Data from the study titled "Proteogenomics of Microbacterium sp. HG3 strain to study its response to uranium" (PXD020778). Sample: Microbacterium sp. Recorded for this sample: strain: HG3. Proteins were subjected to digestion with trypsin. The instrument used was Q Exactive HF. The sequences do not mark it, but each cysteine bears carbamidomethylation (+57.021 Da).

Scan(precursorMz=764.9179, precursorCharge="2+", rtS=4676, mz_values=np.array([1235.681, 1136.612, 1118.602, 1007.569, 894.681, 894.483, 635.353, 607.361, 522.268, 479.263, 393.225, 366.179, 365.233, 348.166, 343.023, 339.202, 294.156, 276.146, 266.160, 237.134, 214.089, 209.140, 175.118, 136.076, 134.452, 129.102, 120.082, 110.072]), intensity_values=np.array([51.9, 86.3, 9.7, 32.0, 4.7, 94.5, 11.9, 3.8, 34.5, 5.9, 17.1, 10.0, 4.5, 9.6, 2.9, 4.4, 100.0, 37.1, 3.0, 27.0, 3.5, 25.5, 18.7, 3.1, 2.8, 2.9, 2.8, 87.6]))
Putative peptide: GVHVEIPLQAYFR [90%]
PTMs: none
Explained intensity: 98%
Bond coverage: 5 of 12
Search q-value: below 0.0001
Residues the ladder does not order: G1-H3, P7-F12
What each peak is: y1 +R (175.118) | y7 (894.483) | y8 +I (1007.569) | y9 +E (1136.612) | y10 +V (1235.681) | b3 +GVH (294.156) | b4 +V (393.225) | b5 +E (522.268) | b6 +I (635.353) | y9-H2O (1118.602) | b3-H2O (276.146) | a2 (129.102) | a3 (266.160) | a4 (365.233) | a6 (607.361) | int. VH-CO (209.140) | int. VH (237.134) | int. PLQ (339.202) | int. HVE-H2O (348.166) | int. HVE (366.179) | int. HVEI (479.263) | imm H (110.072) | imm F (120.082) | imm Y (136.076)